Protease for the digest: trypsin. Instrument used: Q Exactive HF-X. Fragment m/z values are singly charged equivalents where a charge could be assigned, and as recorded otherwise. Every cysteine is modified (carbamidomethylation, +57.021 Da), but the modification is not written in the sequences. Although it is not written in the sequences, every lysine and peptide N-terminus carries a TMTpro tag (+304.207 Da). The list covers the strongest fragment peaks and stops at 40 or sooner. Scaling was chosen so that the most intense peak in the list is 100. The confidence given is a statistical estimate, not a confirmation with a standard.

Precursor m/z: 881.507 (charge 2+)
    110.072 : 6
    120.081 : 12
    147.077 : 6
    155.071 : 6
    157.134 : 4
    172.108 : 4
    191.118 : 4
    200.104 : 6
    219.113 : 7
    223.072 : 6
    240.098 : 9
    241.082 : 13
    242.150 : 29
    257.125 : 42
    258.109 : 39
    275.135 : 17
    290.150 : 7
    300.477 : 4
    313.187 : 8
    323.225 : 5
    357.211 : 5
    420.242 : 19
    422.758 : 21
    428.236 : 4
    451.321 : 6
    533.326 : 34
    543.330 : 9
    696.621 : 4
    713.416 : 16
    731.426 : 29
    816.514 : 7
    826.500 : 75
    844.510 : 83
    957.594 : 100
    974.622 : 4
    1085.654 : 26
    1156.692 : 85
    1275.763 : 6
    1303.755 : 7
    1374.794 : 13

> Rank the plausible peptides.
#1 DLPTLLQAFAIQQ, very high

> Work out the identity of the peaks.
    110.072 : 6 [unassigned]
    120.081 : 12 [immonium F]
    147.077 : 6 [y1]
    155.071 : 6 [unassigned]
    157.134 : 4 [unassigned]
    172.108 : 4 [internal QA-CO]
    191.118 : 4 [internal AF-CO]
    200.104 : 6 [internal QA]
    219.113 : 7 [internal AF]
    223.072 : 6 [unassigned]
    240.098 : 9 [unassigned]
    241.082 : 13 [unassigned]
    242.150 : 29 [internal LQ]
    257.125 : 42 [y2-H2O]
    258.109 : 39 [y2-NH3]
    275.135 : 17 [y2]
    290.150 : 7 [internal AFA]
    300.477 : 4 [unassigned]
    313.187 : 8 [internal LQA]
    323.225 : 5 [unassigned]
    357.211 : 5 [unassigned]
    420.242 : 19 [b1]
    422.758 : 21 [unassigned]
    428.236 : 4 [unassigned]
    451.321 : 6 [unassigned]
    533.326 : 34 [b2]
    543.330 : 9 [unassigned]
    696.621 : 4 [unassigned]
    713.416 : 16 [b4-H2O]
    731.426 : 29 [b4]
    816.514 : 7 [a5]
    826.500 : 75 [b5-H2O]
    844.510 : 83 [b5]
    957.594 : 100 [b6]
    974.622 : 4 [unassigned]
    1085.654 : 26 [b7]
    1156.692 : 85 [b8]
    1275.763 : 6 [a9]
    1303.755 : 7 [b9]
    1374.794 : 13 [b10]

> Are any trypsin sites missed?
Count: 0.